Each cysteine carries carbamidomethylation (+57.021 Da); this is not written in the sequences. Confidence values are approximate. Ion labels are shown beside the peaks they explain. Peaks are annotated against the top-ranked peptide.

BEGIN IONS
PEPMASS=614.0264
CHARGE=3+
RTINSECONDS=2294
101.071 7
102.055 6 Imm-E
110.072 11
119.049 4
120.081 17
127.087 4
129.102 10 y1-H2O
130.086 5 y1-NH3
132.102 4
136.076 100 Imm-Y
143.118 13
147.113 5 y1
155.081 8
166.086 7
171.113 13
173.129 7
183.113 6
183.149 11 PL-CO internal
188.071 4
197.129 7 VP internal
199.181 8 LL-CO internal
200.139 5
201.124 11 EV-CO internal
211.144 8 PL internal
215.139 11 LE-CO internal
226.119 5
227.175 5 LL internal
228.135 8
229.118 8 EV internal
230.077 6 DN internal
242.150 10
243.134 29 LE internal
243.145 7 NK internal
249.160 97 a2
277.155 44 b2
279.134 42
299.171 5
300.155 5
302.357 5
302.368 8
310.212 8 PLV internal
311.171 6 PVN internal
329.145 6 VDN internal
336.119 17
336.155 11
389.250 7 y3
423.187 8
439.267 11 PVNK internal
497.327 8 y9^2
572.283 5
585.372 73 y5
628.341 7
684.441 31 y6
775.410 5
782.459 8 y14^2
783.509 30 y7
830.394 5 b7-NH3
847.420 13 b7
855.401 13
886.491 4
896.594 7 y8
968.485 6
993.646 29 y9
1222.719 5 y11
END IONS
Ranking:
- YLLEVDNPLVVPVNKK 0.99
Modifications: none
Elemental formula: C86H142N20O24
Mass error: +3.7 ppm
Backbone bonds with an ion: 9 of 15
Observed mass: 1839.057 Da
Termini: one end was not made by the enzyme
Order not fixed by the main ion series: Y1-L2, L3-V5, D6-N7, P12-V13, N14-K15

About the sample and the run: Sample origin: Legionella pneumophila. Cleavage enzyme: trypsin. The peptide ions were fragmented by HCD; the mass spectrometer was Q Exactive.